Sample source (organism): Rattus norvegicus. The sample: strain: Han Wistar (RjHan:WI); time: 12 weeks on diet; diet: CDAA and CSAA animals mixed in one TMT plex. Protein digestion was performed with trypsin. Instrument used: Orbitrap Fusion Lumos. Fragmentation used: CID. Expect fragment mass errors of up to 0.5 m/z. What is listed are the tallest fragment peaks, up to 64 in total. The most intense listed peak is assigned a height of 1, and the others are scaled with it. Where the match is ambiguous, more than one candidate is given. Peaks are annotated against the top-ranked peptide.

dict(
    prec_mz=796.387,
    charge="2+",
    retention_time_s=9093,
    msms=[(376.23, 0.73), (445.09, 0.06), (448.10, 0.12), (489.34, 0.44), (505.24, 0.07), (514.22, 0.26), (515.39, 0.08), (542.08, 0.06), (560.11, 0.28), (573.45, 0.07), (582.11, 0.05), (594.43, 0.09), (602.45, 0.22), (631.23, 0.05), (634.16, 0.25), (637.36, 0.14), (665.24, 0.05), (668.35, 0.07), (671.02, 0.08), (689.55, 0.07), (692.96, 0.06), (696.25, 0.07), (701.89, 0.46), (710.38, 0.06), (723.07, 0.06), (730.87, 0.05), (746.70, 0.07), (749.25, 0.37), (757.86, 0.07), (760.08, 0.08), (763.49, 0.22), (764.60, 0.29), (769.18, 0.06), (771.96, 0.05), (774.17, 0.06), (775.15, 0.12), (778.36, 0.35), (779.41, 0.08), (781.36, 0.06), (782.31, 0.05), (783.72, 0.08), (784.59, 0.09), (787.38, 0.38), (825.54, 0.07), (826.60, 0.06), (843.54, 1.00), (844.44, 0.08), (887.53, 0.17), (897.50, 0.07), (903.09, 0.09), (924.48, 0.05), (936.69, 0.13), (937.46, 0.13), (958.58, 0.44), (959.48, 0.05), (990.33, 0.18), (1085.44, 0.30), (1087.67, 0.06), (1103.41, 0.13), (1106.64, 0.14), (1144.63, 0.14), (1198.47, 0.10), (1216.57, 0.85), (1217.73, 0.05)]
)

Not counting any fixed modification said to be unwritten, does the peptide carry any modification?
Yes, the peptide has acetylation on the N-terminus, oxidation on M1 and a TMT 6/10/11-plex tag on K12.

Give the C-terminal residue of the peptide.
Lysine [K].

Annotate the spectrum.
376.23 y1 +K(tmt) | 489.34 y2 +I | 602.45 y3 +L | 689.55 y4 +S | 843.54 y6 +PG | 958.58 y7 +D | 1087.67 y8 +E | 1144.63 y9 +G | 637.36 y10++ +E | 701.89 y11++ +E | 448.10 b3 +(ac)-M(ox)EE | 505.24 b4 +G | 634.16 b5 +E | 749.25 b6 +D | 990.33 b9 +PGS | 1103.41 b10 +L | 1216.57 b11 +I | 825.54 y6-H2O | 1085.44 b10-H2O | 1198.47 b11-H2O | 787.38 p-H2O++ | 844.44 y6 iso1 | 959.48 y7 iso1 | 1217.73 b11 iso1

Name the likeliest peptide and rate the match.
(ac)-M(ox)EEGEDPGSLIK(tmt) [confident]